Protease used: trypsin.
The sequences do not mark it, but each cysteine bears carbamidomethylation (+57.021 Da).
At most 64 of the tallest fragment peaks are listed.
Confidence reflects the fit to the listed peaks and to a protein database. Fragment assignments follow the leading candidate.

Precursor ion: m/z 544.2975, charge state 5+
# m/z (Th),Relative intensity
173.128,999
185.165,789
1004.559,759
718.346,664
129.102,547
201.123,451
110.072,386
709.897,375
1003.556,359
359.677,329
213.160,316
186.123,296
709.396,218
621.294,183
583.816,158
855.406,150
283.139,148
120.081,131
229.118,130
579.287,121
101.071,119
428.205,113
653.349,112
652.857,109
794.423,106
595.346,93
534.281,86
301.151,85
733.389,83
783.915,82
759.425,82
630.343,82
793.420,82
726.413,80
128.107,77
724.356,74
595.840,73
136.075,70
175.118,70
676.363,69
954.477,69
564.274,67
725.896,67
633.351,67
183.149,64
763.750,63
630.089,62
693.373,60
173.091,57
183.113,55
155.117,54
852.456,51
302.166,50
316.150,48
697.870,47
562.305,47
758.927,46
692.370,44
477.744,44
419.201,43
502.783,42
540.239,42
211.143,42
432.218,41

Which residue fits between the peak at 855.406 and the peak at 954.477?
With a residue mass of 99.068, valine (V) matches the gap of 99.071.

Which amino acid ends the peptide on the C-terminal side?
Arginine, written R.

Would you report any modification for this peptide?
The answer is no.

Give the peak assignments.
175.118 y1; 564.274 y6; 621.294 y7; 718.346 y8; 359.677 y8^2; 855.406 y9; 428.205 y9^2; 954.477 y10; 477.744 y10^2; 534.281 y11^2; 583.816 y12^2; 633.351 y13^2; 697.870 y14^2; 733.389 y15^2; 783.915 y16^2; 763.750 y23^3; 201.123 b2; 316.150 b3; 432.218 y4-H2O; 419.201 y9-H2O^2; 183.113 b2-H2O; 173.128 a2; 173.091 internal TA; 185.165 internal VL-CO; 213.160 internal VL; 229.118 internal DL; 110.072 Imm-H

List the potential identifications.
  TVDLSSHLAKVTAEVVLVHPGGGSTSR	very high

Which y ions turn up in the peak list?
y1, y6, y7, y8, y9, y10, y11, y12, y13, y14, y15, y16 and y23.